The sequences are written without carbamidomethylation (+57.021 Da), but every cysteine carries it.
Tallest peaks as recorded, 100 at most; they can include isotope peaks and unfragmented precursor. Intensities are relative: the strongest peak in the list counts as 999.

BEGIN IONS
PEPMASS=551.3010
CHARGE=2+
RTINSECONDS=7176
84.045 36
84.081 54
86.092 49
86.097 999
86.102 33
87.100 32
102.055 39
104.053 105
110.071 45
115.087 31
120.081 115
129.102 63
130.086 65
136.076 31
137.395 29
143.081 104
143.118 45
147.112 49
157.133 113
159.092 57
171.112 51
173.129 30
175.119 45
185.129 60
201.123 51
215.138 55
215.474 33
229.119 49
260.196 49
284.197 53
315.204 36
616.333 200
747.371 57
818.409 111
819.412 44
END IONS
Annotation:
immonium K-NH3 84.081
immonium L/I 86.097
immonium L/I isotope 87.100
immonium M 104.053
y1-H2O 129.102
y1-NH3 130.086
a2 143.118
y1 147.112
internal IA-CO 157.133
b2 171.112
internal SL-CO 173.129
internal IA 185.129
internal SL 201.123
y2 260.196
b3 284.197
y6 616.333
y7 747.371
y8 818.409
y8 isotope 819.412
Top candidate: GLIAMPDGSLK [0.99]
Modified residues: none
Monoisotopic mass: 1100.5900 Da
Error: -2.3 ppm
Matched intensity: 74%
Backbone bonds with an ion: 6 of 10
Observed mass: 1100.587 Da
Stretches of unproven order: G1-L2, P6-S9

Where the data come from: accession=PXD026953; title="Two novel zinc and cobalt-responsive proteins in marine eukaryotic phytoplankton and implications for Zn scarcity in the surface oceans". Conditions of this sample: organism: Thalassiosira pseudonana; strain: CCMP1335; material: whole cells; treatment: zinc added (no cobalt); time: log phase; medium: EDTA-buffered trace metal seawater medium. The digesting enzyme was trypsin. The mass spectrometer used for acquisition was Q Exactive.